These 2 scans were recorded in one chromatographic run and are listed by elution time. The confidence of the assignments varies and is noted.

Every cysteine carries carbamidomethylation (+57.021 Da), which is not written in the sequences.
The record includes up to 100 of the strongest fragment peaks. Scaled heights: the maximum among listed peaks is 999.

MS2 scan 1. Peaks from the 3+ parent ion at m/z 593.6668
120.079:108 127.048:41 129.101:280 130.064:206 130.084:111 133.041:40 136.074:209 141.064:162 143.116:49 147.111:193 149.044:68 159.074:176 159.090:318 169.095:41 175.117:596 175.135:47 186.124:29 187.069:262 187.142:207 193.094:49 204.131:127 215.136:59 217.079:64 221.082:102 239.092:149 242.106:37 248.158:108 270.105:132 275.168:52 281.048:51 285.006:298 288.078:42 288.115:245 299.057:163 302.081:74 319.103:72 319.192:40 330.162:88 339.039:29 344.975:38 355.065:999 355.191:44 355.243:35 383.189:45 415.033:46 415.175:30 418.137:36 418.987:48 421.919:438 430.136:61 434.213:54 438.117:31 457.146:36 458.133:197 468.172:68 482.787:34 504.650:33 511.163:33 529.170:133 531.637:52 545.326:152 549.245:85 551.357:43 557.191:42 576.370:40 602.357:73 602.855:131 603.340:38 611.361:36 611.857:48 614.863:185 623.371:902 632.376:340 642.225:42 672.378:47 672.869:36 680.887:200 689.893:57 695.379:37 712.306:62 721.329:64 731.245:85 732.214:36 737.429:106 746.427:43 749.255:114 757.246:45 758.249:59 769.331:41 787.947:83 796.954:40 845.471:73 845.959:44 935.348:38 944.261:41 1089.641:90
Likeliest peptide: ADTLDPALLRPGRLDR, fair
Peaks accounted for: 159.074 is a2, 175.117 is y1, 187.069 is b2, 270.105 is b3-H2O, 288.115 is b3, 330.162 is internal DTL, 383.189 is b4-H2O, 482.787 is y8-H2O^2, 531.637 is y14^3, 551.357 is internal PALLR, 623.371 is y11-H2O^2, 632.376 is y11^2, 680.887 is y12-H2O^2, 689.893 is y12^2, 695.379 is y6-H2O, 737.429 is y13-H2O^2, 746.427 is y13^2, 787.947 is y14-H2O^2, 796.954 is y14^2, 845.959 is y15-NH3^2

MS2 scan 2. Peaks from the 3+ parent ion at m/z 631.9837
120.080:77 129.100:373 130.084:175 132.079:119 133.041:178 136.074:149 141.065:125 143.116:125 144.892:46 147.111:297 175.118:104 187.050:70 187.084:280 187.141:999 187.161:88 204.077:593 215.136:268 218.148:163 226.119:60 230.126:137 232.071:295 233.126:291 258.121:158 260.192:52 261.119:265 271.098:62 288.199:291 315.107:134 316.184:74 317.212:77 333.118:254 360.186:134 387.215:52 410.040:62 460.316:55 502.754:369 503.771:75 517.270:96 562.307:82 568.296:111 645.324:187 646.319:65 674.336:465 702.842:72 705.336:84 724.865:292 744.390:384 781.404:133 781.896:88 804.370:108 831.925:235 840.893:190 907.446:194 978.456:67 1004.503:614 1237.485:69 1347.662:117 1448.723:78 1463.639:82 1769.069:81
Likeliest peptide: CATITPDEGRVTEFGLK, good
Modified residues: only the fixed ones; Backbone bonds with an ion: 9 of 16; Order not fixed by the main ion series: C1-A2, P6-D7, G9-F14
Peaks accounted for: 120.080 is immonium F, 129.100 is y1-H2O, 130.084 is y1-NH3, 133.041 is a1, 147.111 is y1, 204.077 is a2, 232.071 is b2, 260.192 is y2, 315.107 is b3-H2O, 316.184 is internal TIT, 317.212 is y3, 333.118 is b3, 503.771 is y9^2, 568.296 is y10^2, 674.336 is y12^2, 724.865 is y13^2, 781.404 is y14^2, 831.925 is y15^2, 1347.662 is y12, 1448.723 is y13
Probable second peptide in the scan: AWPYVQNDLR/2 at m/z 631.32, with 175.118 is y1, 258.121 is b2, 288.199 is y2, 517.270 is y4, 645.324 is y5, 744.390 is y6, 907.446 is y7, 1004.503 is y8

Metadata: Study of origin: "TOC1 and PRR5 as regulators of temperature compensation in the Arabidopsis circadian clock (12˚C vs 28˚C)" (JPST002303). Species: Arabidopsis thaliana. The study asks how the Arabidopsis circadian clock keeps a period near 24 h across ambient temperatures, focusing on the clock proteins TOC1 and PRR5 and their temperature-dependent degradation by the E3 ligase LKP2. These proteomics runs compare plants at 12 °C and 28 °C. Digestion of the proteins employed trypsin. Measured on Orbitrap Exploris 480 (HCD).